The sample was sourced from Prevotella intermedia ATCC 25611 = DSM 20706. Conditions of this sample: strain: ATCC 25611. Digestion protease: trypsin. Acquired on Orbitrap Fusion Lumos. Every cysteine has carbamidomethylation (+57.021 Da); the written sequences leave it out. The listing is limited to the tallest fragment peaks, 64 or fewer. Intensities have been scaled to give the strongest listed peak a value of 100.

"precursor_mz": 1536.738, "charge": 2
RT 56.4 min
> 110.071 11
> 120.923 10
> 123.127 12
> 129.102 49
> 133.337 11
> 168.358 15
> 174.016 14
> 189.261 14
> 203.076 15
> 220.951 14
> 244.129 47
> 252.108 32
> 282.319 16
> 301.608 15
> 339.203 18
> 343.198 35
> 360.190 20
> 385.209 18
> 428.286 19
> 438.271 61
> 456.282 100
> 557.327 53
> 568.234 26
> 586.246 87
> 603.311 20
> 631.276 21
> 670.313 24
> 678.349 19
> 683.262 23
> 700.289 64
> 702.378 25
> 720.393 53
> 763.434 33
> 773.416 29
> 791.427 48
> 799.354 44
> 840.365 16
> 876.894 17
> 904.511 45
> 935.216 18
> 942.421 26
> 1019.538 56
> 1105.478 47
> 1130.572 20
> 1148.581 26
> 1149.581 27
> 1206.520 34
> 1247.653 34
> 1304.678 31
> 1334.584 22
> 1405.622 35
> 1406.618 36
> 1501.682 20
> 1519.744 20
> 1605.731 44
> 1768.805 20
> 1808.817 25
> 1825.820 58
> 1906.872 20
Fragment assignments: 586.246 (y5), 700.289 (y6), 799.354 (y7), 942.421 (y8), 1105.478 (y9), 1206.520 (y10), 1334.584 (y11), 1405.622 (y12), 1605.731 (y14), 1768.805 (y15), 1825.820 (y16), 343.198 (b3), 456.282 (b4), 557.327 (b5), 720.393 (b6), 791.427 (b7), 904.511 (b8), 1019.538 (b9), 1148.581 (b10), 1247.653 (b11), 1304.678 (b12), 568.234 (y5-H2O), 683.262 (y6-NH3), 1501.682 (y13-NH3), 1906.872 (y17-H2O), 438.271 (b4-H2O), 702.378 (b6-H2O), 773.416 (b7-H2O), 1130.572 (b10-H2O), 428.286 (a4), 763.434 (a7), 244.129 (int DK), 252.108 (int NH), 110.071 (imm H), 1149.581 (b10 13C), 1406.618 (y12 13C)
Proposed sequence: VDKLTYALDEVGYSIAQTYE(+14.02)VNHTEEA (high)
Modifications: methylation on E20
Calculated mass: 3071.4611 Da
Share of listed intensity explained: 77%
Backbone bonds with an ion: 19 of 26
Measured neutral mass: 3071.461 Da